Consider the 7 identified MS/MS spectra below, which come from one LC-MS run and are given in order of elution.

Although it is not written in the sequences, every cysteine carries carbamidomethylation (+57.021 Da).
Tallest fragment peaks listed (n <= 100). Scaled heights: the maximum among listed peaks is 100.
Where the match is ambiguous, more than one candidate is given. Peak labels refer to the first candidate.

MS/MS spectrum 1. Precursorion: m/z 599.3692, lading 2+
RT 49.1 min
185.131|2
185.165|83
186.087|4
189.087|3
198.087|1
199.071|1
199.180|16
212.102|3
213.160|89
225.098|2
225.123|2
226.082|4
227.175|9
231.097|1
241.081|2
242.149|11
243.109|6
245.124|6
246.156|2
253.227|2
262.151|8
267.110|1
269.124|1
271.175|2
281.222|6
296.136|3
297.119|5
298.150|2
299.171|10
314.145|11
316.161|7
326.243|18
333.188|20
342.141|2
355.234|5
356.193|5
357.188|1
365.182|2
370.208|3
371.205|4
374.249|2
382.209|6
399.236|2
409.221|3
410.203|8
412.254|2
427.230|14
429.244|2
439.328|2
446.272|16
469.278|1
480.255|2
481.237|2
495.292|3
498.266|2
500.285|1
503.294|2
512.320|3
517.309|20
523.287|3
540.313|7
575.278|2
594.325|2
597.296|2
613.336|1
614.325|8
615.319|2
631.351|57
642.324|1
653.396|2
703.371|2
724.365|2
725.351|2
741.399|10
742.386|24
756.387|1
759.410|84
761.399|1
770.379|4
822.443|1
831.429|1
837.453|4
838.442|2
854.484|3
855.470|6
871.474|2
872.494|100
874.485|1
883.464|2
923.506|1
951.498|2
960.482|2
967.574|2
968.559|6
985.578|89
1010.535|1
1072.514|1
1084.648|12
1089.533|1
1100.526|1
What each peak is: 262.151 (y2 +SR), 333.188 (y3 +A), 446.272 (y4 +I), 517.309 (y5 +A), 631.351 (y6 +N), 759.410 (y7 +Q), 872.494 (y8 +L), 985.578 (y9 +I), 1084.648 (y10 +V), 213.160 (b2 +IV), 326.243 (b3 +I), 439.328 (b4 +L), 245.124 (y2-NH3), 316.161 (y3-NH3), 429.244 (y4-NH3), 500.285 (y5-NH3), 613.336 (y6-H2O), 614.325 (y6-NH3), 741.399 (y7-H2O), 742.386 (y7-NH3), 371.205 (y7-H2O²⁺), 854.484 (y8-H2O), 855.470 (y8-NH3), 967.574 (y9-H2O), 968.559 (y9-NH3), 185.165 (a2), 186.087 (NA internal), 199.180 (IL-CO internal), 227.175 (IL internal), 242.149 (LQ internal), 243.109 (QN internal), 299.171 (NAI internal), 314.145 (QNA internal), 355.234 (ILQ internal), 356.193 (LQN internal), 370.208 (NAIA internal), 427.230 (LQNA internal), 469.278 (ILQN internal)
Potential peptides:
- IVILQNAIASR (99%)
Calculated monoisotopic mass: 1196.7241 Da
Precursor error: -0.2 ppm
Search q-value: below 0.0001
Source protein: Uncharacterized protein (LMXM_23_0080, E9AW08)
Location: 359-369
Taxon: Leishmania mexicana

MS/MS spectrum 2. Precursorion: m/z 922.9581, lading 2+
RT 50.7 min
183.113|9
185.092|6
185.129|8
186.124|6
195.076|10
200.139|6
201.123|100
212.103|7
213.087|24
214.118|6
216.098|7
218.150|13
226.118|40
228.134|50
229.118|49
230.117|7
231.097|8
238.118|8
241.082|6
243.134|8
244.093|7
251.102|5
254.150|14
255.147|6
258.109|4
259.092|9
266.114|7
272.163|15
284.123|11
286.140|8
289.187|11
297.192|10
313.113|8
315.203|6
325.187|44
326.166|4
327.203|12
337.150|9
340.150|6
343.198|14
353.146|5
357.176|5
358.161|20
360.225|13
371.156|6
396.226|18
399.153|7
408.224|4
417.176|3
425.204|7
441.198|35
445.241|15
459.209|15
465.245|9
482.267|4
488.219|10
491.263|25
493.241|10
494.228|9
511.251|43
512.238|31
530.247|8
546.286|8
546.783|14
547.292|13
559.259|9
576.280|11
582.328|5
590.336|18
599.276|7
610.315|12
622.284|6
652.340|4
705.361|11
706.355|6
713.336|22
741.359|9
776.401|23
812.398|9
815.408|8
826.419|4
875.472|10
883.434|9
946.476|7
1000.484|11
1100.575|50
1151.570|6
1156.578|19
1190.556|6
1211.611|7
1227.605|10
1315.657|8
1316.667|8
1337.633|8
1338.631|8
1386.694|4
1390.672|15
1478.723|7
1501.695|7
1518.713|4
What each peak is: 218.150 (y2 +AK), 289.187 (y3 +A), 360.225 (y4 +A), 491.263 (y5 +M), 590.336 (y6 +V), 705.361 (y7 +D), 776.401 (y8 +A), 875.472 (y9 +V), 1100.575 (y11 +PQ), 1315.657 (y13 +SQ), 1386.694 (y14 +A), 229.118 (b2 +DI), 358.161 (b3 +E), 459.209 (b4 +T), 530.247 (b5 +A), 200.139 (y2-H2O), 272.163 (y3-NH3), 343.198 (y4-NH3), 1211.611 (y12-NH3), 340.150 (b3-H2O), 441.198 (b4-H2O), 512.238 (b5-H2O), 599.276 (b6-H2O), 1337.633 (b13-NH3), 201.123 (a2), 214.118 (AAA internal), 286.140 (VAD internal), 325.187 (PQV internal), 396.226 (PQVA internal), 511.251 (PQVAD internal), 1316.667 (y13 isotope), 1338.631 (b13-NH3 isotope)
Potential peptides:
- DIETASQPQVADVMAAAK (99%)
Calculated monoisotopic mass: 1843.8986 Da
Precursor error: +1.7 ppm
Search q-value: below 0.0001
Source protein: Pyruvate dehydrogenase E1 component subunit beta (LMXM_25_1710, E9AXQ3)
Location: 329-346
Taxon: Leishmania mexicana

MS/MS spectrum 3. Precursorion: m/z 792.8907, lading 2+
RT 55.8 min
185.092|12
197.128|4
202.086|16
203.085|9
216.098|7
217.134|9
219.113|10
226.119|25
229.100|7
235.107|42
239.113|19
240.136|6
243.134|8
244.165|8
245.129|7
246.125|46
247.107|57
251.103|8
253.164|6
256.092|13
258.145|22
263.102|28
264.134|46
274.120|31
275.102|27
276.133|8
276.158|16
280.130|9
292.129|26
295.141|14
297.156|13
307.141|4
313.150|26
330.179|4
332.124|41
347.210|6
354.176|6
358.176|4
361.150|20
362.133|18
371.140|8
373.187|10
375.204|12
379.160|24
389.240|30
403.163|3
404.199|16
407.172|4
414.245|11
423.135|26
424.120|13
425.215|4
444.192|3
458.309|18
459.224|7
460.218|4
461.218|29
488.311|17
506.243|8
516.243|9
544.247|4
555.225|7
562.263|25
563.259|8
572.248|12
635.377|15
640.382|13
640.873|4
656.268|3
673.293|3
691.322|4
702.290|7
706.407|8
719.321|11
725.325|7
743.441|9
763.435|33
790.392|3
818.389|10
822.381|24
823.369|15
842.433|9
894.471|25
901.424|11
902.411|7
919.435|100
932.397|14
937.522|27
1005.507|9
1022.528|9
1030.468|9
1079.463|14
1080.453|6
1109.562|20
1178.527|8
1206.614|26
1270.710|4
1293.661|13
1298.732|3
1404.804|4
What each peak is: 276.158 (y2 +EK), 389.240 (y3 +L), 488.311 (y4 +V), 635.377 (y5 +F), 706.407 (y6 +A), 763.435 (y7 +G), 894.471 (y8 +M), 1022.528 (y9 +Q), 1109.562 (y10 +S), 1206.614 (y11 +P), 1293.661 (y12 +S), 292.129 (b2 +QY), 379.160 (b3 +S), 258.145 (y2-H2O), 1005.507 (y9-NH3), 274.120 (b2-H2O), 275.102 (b2-NH3), 361.150 (b3-H2O), 362.133 (b3-NH3), 673.293 (b6-H2O), 932.397 (b9-H2O), 1079.463 (b10-H2O), 1080.453 (b10-NH3), 1178.527 (b11-H2O), 264.134 (a2), 276.133 (GAF internal), 295.141 (PSQ-H2O internal), 313.150 (PSQ internal), 375.204 (GAFV internal), 407.172 (MGAF internal), 444.192 (PSQM internal), 572.248 (PSQMGA internal)
Potential peptides:
- QYSPSQMGAFVLEK (99%)
Calculated monoisotopic mass: 1583.7654 Da
Precursor error: +0.9 ppm
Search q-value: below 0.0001
Probable second peptide in the scan: LRGVVDSDGLDGLLR, 2+, precursor 792.94. Ions: 458.309 (y4), 640.382 (b6), 743.441 (y7), 842.433 (b8)

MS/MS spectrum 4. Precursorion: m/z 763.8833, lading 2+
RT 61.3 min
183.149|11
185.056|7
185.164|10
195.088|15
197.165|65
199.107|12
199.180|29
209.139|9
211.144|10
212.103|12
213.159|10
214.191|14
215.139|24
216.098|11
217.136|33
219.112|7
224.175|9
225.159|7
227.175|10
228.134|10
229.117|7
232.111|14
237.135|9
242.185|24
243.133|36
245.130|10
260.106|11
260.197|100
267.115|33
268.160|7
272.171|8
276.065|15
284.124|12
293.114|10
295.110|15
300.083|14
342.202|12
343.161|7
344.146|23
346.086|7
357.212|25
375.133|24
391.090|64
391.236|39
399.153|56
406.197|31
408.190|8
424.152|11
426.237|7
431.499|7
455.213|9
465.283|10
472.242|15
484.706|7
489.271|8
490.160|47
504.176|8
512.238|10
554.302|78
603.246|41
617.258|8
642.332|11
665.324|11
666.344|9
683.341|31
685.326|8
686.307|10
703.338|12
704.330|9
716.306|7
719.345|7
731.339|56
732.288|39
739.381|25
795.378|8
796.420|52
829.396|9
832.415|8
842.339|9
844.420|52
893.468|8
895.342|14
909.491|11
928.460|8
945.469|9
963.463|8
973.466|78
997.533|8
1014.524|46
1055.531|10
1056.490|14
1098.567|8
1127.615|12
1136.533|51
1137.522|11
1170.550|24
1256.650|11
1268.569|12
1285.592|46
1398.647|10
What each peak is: 260.197 (y2 +LK), 391.236 (y3 +M), 554.302 (y4 +Y), 683.341 (y5 +E), 796.420 (y6 +L), 1055.531 (y8 +CV), 1170.550 (y9 +D), 1285.592 (y10 +D), 1398.647 (y11 +I), 242.185 (b2 +KI), 357.212 (b3 +D), 472.242 (b4 +D), 731.339 (b6 +CV), 844.420 (b7 +L), 973.466 (b8 +E), 1136.533 (b9 +Y), 665.324 (y5-H2O), 1268.569 (y10-NH3), 224.175 (b2-H2O), 225.159 (b2-NH3), 455.213 (b4-NH3), 214.191 (a2), 703.338 (a6), 945.469 (a8), 342.202 (VLE internal), 344.146 (IDD internal), 375.133 (DCV internal), 391.090 (DDC internal), 406.197 (LEY internal), 424.152 (EYM internal), 490.160 (DDCV internal), 504.176 (IDDC internal)
Potential peptides:
- KIDDCVLEYMLK (99%)
Calculated monoisotopic mass: 1525.7520 Da
Precursor error: +0.0 ppm
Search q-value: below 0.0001
Source protein: ABC transporter protein (LMXM_03_0160, E9AJQ1)
Location: 32-43
Taxon: Leishmania mexicana

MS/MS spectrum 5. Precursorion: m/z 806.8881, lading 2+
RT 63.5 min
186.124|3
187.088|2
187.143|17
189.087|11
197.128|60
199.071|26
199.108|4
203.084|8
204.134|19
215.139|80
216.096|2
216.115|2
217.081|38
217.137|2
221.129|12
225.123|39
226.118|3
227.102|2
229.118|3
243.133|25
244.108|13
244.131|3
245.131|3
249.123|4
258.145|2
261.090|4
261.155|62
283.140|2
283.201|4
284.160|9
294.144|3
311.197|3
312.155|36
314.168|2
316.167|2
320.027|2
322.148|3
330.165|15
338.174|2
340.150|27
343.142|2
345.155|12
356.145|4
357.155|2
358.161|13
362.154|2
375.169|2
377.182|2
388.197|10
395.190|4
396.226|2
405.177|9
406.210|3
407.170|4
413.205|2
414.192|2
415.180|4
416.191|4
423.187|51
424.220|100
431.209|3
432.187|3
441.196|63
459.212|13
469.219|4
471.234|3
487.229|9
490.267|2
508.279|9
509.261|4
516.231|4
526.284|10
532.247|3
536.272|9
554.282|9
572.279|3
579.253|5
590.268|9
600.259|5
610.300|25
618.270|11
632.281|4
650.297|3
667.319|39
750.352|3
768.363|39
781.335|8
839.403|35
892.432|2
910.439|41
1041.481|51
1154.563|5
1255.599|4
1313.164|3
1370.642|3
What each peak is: 204.134 (y2 +GK), 261.155 (y3 +G), 424.220 (y4 +Y), 610.300 (y5 +W), 667.319 (y6 +G), 768.363 (y7 +T), 839.403 (y8 +A), 910.439 (y9 +A), 1041.481 (y10 +M), 1154.563 (y11 +I), 1255.599 (y12 +T), 1370.642 (y13 +D), 243.133 (b2 +EL), 358.161 (b3 +D), 459.212 (b4 +T), 186.124 (y2-H2O), 244.131 (y3-NH3), 406.210 (y4-H2O), 650.297 (y6-NH3), 750.352 (y7-H2O), 892.432 (y9-H2O), 225.123 (b2-H2O), 340.150 (b3-H2O), 441.196 (b4-H2O), 554.282 (b5-H2O), 215.139 (a2), 330.165 (a3), 189.087 (DT-CO internal), 199.071 (DT-H2O internal), 203.084 (MA internal), 216.115 (GW-CO internal), 217.081 (DT internal), 217.137 (IM-CO internal), 229.118 (LD internal), 244.108 (GW internal), 245.131 (IM internal), 316.167 (IMA internal), 345.155 (TGW internal), 375.169 (MAAT internal), 407.170 (GWY internal), 416.191 (ATGW internal)
Potential peptides:
- ELDTIMAATGWYGGK (99%)
Calculated monoisotopic mass: 1611.7603 Da
Precursor error: +0.8 ppm
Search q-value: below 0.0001
Source protein: Uncharacterized protein (LMXM_34_3720, E9B6Q0)
Location: 114-128
Taxon: Leishmania mexicana

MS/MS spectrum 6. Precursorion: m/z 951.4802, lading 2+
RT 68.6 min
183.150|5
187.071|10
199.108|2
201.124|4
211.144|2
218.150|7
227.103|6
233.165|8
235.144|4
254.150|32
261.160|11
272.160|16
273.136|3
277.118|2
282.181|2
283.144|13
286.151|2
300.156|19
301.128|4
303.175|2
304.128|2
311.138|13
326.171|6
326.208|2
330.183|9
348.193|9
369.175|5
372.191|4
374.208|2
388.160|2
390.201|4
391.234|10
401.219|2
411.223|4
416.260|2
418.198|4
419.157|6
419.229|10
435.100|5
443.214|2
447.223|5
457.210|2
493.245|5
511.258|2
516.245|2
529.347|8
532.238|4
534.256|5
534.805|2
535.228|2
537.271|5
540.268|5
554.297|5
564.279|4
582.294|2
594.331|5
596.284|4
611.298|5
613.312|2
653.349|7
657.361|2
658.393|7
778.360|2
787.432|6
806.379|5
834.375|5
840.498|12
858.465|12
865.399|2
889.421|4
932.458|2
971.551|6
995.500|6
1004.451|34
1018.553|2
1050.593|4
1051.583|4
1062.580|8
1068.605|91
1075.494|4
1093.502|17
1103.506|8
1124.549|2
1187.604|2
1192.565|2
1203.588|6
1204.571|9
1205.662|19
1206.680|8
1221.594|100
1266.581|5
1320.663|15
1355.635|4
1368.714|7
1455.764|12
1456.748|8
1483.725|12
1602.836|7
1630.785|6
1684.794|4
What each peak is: 218.150 (y2 +AK), 995.500 (y8), 1124.549 (y9 +E), 1221.594 (y10 +P), 611.298 (y10²⁺), 1320.663 (y11 +V), 1483.725 (y12 +Y), 1630.785 (y13 +F), 272.160 (b3 +ASL), 419.229 (b4 +F), 582.294 (b5 +Y), 1684.794 (b14), 201.124 (y2-NH3), 1203.588 (y10-H2O), 1204.571 (y10-NH3), 254.150 (b3-H2O), 401.219 (b4-H2O), 564.279 (b5-H2O), 391.234 (a4), 554.297 (a5), 326.171 (VPE internal), 330.183 (SLF-H2O internal), 348.193 (SLF internal), 457.210 (PEVM internal), 511.258 (SLFY internal), 613.312 (PEVMR internal)
Potential peptides:
- ASLFYVPEVMRFEDAK (90%)
Calculated monoisotopic mass: 1900.9393 Da
Precursor error: +3.4 ppm
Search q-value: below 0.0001
Source protein: Cilia- and flagella-associated protein 206 (LMXM_36_6030, E9AU38)
Location: 1630-1645
Taxon: Leishmania mexicana

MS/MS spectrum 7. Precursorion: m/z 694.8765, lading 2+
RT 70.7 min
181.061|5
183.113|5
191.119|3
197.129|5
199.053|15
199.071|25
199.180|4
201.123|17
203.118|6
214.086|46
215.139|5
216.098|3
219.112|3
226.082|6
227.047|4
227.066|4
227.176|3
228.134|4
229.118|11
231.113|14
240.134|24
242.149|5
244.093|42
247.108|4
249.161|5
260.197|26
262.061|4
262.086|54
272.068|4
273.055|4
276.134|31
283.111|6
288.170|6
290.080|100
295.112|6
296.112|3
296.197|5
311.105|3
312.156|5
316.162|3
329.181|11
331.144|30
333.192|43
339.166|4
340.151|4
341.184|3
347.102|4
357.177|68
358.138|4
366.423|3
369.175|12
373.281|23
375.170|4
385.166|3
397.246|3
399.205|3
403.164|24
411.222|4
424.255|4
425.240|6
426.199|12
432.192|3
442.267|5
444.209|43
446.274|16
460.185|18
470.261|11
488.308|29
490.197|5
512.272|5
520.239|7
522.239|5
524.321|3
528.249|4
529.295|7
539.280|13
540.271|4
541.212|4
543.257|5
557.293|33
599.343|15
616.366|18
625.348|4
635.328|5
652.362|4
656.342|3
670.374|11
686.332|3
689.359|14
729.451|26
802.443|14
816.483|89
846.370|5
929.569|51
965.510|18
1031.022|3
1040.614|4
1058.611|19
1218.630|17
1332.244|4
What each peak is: 260.197 (y2 +LK), 373.281 (y3 +L), 488.308 (y4 +D), 616.366 (y5 +Q), 729.451 (y6 +L), 816.483 (y7 +S), 929.569 (y8 +I), 1058.611 (y9 +E), 1218.630 (y10 +C), 331.144 (b3 +GIC), 460.185 (b4 +E), 599.343 (y5-NH3), 432.192 (a4), 329.181 (SLQ internal), 357.177 (LQD internal), 403.164 (ICE internal), 442.267 (ISLQ internal), 444.209 (SLQD internal), 470.261 (LQDL internal), 490.197 (CEIS internal)
Potential peptides:
- GICEISLQDLLK (99%)
Calculated monoisotopic mass: 1387.7381 Da
Precursor error: +0.2 ppm
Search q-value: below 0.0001
Source protein: EF-hand domain-containing protein (LMXM_36_6730, E9AUA8)
Location: 670-681
Taxon: Leishmania mexicana
Probable second peptide in the scan: GAFM[Oxidation]YLNELWK, 2+, precursor 694.34. Ions: 276.134 (b3), 333.192 (y2), 446.274 (y3), 689.359 (y5), 802.443 (y6), 965.510 (y7)

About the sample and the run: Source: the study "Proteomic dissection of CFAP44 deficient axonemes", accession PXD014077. The sample under study is from Leishmania mexicana MHOM/GT/2001/U1103. The study asks how loss of the axonemal protein CFAP44 changes the protein composition of the Leishmania mexicana flagellar axoneme. Flagellar skeletons were purified from CFAP44 knockout promastigotes and the parental Cas9 T7 line and compared by label-free quantitative proteomics. The sample: strain: MHOM/GT/2001/U1103 Cas9 T7; material: flagellar skeletons (axonemes) of promastigotes; genotype: parental (Cas9 T7); extract: detergent- and salt-insoluble flagellar skeleton fraction. Enzyme: trypsin. The instrument in this experiment was Q Exactive; ions were fragmented by HCD.